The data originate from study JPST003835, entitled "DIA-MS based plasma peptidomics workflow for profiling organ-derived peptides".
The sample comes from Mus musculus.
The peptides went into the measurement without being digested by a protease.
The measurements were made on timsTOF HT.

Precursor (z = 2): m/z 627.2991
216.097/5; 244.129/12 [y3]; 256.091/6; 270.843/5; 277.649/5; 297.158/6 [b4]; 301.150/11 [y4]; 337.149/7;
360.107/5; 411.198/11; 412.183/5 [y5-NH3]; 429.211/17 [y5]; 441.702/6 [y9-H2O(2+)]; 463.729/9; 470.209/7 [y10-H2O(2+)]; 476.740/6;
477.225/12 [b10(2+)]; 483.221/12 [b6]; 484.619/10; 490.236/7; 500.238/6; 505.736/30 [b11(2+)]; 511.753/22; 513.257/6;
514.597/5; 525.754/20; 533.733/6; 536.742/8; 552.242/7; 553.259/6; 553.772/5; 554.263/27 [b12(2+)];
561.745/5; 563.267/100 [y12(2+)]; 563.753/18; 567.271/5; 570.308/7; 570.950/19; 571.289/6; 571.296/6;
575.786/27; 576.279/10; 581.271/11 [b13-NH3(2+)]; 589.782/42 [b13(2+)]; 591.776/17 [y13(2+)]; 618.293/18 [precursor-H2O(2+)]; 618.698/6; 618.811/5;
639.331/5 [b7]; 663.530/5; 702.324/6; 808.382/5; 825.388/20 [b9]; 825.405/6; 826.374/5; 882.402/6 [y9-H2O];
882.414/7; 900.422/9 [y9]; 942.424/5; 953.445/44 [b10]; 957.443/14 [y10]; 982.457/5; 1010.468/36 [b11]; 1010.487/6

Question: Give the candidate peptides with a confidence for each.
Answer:
#1 AGPAGERGEQGPAG | almost certain, 99%